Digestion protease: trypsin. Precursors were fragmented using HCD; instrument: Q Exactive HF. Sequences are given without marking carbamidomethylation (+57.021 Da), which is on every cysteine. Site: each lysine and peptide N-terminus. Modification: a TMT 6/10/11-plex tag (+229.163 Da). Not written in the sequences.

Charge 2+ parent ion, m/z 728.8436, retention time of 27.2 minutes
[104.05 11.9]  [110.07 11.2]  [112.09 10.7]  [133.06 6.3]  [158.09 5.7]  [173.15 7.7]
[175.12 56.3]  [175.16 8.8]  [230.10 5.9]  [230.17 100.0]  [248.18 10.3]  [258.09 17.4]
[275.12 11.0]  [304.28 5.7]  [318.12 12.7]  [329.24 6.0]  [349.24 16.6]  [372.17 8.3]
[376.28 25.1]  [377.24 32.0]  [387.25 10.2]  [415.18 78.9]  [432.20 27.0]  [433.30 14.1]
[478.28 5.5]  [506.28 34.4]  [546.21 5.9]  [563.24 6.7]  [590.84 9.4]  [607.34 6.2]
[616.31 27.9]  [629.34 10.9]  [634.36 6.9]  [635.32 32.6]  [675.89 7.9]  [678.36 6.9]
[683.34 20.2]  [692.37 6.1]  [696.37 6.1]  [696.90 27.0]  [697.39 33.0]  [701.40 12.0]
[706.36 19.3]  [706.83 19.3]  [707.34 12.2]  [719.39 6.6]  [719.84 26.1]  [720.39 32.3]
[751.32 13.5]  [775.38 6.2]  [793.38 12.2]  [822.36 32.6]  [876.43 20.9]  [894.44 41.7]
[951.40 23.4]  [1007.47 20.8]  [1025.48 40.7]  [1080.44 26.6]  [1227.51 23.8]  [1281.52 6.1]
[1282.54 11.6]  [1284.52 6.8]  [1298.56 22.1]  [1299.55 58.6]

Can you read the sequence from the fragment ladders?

The precursor m/z of 728.8436 at charge 2+ translates to a neutral mass of 1455.673 Da.

Starting from water plus a proton (19.018), the y series reads from the C-terminus:
y1 175.12: +156.10 = R
y3 432.20: +257.08 = maybe C(+57.02) + P; order not shown
y4 563.24: +131.04 = M
y6 751.32: +188.08 = maybe G + M, or S + T; order not shown
y7 822.36: +71.04 = A
y8 951.40: +129.04 = E
y9 1080.44: +129.04 = E
Mass difference, last y ion to MH+: 376.24 = F with the terminal +229.16

b series from the N-terminal end, starting value H+ (1.007):
b1 377.24: +376.23 = F with the terminal +229.16
b2 506.28: +129.04 = E
b3 635.32: +129.04 = E
b4 706.36: +71.04 = A
b5 793.38: +87.02 = S
b6 894.44: +101.06 = T
b7 1025.48: +131.04 = M
Last b ion to MH+ minus water: 413.19 = a gap, left open

The steps fix FEEASTM[gap 257.08]R, where a mass stands for residues that they leave open.

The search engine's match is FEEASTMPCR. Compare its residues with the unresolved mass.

PC[Carbamidomethyl] weighs 257.083, for the gap of 257.08.
Whole peptide: calculated 1455.669 Da, measured 1455.673.

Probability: 99%
Explained peaks:
y1 175.12
y3 432.20
y4 563.24
y6 751.32
y7 822.36
y8 951.40
y9 1080.44
b1 377.24
b2 506.28
b3 635.32
b4 706.36
b5 793.38
b6 894.44
b7 1025.48
y1-NH3 158.09
y2-NH3 318.12
y3-NH3 415.18
y4-NH3 546.21
b5-H2O 775.38
b6-H2O 876.43
b7-H2O 1007.47
a1 349.24
a2 478.28
a3 607.34
a4 678.36
prec-H2O²⁺ 719.84
int PC-CO 230.10
int PC 258.09
Imm-M 104.05
Imm-R-NH3 112.09
tag ion 230.17